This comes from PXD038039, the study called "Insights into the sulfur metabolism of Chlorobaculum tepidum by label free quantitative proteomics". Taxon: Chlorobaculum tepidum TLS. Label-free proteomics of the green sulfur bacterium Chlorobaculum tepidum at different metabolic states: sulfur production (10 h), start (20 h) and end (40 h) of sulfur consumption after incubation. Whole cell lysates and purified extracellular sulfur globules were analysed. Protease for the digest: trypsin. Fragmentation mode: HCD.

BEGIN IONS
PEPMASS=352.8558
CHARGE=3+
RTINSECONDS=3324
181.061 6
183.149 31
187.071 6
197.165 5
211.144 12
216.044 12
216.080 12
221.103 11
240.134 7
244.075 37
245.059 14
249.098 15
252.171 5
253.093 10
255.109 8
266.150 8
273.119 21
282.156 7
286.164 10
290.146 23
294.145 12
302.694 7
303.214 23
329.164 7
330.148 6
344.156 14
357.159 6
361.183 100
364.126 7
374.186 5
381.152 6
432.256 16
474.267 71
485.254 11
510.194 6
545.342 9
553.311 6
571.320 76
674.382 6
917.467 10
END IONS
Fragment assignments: 361.183: y3 | 571.320: y5 | 474.267: y4 | 183.149: PL-CO internal | 290.146: y2 | 273.119: y2-NH3 | 245.059: b2 | 344.156: y3-NH3 | 294.145: b3-CH4SO | 211.144: PL internal | 286.164: y5^2 | 330.148: a3 | 181.061: b2-CH4SO | 553.311: y5-H2O | 187.071: AD internal
Assignment: M(ox)N(-nh3)LKPLADR
Estimated confidence: 60%
Observed mass: 1055.546 Da